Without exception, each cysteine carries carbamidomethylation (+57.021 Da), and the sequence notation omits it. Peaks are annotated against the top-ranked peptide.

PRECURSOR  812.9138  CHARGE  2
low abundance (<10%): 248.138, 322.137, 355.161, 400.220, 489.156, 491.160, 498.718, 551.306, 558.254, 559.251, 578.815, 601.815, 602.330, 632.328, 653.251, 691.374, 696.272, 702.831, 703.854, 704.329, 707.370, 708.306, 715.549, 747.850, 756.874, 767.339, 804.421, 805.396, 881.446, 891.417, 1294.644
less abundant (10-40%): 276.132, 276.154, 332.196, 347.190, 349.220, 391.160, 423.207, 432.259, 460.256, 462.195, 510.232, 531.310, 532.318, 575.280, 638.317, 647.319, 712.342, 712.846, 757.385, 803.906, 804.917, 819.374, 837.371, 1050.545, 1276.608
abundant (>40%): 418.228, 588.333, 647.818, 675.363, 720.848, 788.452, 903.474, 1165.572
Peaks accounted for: 276.154 (y2), 347.190 (y3), 418.228 (y4), 531.310 (y5), 588.333 (y6), 675.363 (y7), 788.452 (y8), 903.474 (y9), 1050.545 (y10), 1165.572 (y11), 647.319 (y12²⁺), 720.848 (y13²⁺), 332.196 (b3), 460.256 (b4), 575.280 (b5), 837.371 (b7), 400.220 (y4-H2O), 1276.608 (y12-NH3), 638.317 (y12-H2O²⁺), 712.342 (y13-NH3²⁺), 747.850 (y14-NH3²⁺), 558.254 (b5-NH3), 704.329 (b6-H2O), 819.374 (b7-H2O), 432.259 (a4), 803.906 (p-H2O²⁺), 248.138 (internal FQ-CO), 276.132 (internal FQ), 391.160 (internal FQD), 462.195 (internal AFQD), 647.818 (y12²⁺ iso1)
Assignment: IAFQDFDLSGIAAEK (confidence 99%)
Modifications: none | Formula: C74H113N17O24 | Explained intensity: 77% | Bonds covered: 12 of 14 | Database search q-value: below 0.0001 | Order not fixed by the main ion series: I1-A2, E14-K15

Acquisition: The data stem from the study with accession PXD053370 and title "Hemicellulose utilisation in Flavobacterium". The sample was sourced from Flavobacterium sp. F52. Recorded for this sample: strain: DSM2064 (UW101); material: whole cells; medium: minimal A medium with xyloglucan. Digested with trypsin. Which instrument? Orbitrap Fusion.